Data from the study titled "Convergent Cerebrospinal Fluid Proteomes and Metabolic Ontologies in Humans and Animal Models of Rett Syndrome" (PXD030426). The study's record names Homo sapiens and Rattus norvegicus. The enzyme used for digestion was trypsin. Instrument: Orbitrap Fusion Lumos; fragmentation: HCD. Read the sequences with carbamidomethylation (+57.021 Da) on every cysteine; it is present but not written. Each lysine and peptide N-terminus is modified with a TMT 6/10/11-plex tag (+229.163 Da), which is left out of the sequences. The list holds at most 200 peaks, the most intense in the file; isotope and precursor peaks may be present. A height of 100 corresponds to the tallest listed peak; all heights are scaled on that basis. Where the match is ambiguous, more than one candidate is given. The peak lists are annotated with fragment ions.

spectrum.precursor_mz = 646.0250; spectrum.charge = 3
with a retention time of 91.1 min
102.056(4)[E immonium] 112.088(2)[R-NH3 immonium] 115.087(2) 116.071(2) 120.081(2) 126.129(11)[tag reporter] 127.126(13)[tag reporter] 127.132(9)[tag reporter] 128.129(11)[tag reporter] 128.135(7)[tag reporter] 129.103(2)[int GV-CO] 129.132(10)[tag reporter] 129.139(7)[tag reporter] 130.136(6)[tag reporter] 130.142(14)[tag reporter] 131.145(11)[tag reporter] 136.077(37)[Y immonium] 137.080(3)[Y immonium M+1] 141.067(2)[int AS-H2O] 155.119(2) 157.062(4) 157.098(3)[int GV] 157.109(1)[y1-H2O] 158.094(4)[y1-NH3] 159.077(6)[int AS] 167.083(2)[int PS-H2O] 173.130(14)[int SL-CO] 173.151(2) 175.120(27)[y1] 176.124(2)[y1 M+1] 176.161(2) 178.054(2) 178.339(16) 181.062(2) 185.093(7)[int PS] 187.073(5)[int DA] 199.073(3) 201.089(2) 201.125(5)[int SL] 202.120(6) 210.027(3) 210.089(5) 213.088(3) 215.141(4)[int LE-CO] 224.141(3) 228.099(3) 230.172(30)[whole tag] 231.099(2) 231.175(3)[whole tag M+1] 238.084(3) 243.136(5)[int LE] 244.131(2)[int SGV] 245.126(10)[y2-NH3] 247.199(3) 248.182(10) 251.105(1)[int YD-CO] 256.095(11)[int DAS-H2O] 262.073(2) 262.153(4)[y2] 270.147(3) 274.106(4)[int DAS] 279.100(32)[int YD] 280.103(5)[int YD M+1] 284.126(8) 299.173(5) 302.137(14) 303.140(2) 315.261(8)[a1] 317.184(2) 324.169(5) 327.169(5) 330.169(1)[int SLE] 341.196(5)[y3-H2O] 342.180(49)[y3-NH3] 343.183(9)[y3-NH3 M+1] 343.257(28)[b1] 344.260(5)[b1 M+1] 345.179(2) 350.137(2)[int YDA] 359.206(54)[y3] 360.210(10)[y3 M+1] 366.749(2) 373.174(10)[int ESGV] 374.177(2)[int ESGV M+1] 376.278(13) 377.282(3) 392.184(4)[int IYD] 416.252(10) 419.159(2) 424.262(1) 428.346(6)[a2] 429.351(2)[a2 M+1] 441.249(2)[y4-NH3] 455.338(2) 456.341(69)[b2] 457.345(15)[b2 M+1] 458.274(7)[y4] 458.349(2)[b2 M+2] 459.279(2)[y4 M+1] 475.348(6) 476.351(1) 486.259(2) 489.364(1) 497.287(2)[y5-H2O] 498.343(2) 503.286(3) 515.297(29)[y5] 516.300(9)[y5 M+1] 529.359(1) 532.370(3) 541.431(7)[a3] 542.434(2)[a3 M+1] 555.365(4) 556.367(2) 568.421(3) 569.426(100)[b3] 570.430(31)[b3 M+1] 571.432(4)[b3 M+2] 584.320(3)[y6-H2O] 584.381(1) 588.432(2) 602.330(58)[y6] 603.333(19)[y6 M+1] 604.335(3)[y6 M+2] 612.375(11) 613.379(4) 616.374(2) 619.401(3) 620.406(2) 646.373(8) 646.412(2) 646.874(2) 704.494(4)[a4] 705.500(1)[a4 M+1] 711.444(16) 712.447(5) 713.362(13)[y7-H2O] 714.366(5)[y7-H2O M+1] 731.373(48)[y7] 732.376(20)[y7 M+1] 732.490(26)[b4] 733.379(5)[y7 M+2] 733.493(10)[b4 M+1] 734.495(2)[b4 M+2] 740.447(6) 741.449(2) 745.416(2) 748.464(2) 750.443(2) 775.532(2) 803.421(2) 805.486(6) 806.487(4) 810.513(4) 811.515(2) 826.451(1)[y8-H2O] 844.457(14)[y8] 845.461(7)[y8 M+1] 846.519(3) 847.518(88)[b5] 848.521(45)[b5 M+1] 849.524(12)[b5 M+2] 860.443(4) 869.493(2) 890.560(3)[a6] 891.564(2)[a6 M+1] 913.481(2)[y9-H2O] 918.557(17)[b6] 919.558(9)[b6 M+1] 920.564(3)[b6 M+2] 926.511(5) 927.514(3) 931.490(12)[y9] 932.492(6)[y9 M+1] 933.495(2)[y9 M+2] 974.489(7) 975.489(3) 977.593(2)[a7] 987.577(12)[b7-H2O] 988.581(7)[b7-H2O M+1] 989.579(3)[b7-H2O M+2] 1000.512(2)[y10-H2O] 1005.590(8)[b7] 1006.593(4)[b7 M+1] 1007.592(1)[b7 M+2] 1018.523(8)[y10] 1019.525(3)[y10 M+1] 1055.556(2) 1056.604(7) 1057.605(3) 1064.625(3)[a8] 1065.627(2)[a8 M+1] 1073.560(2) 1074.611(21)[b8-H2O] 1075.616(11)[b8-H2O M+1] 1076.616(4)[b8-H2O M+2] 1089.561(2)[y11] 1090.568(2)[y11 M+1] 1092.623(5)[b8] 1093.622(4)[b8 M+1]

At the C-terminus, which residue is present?
R (arginine).

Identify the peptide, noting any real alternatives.
LLIYDASSLESGVPSR (almost certain)

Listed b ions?
b1, b2, b3, b4, b5, b6, b7 and b8.

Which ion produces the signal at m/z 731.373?
m/z 731.373 is identified as y7, representing the last 7 residues (ESGVPSR), charge 1+.

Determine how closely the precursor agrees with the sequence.
The m/z should be 646.0245 in theory, so the error is +0.8 ppm.

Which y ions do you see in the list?
y1, y2, y3, y4, y5, y6, y7, y8, y9, y10 and y11.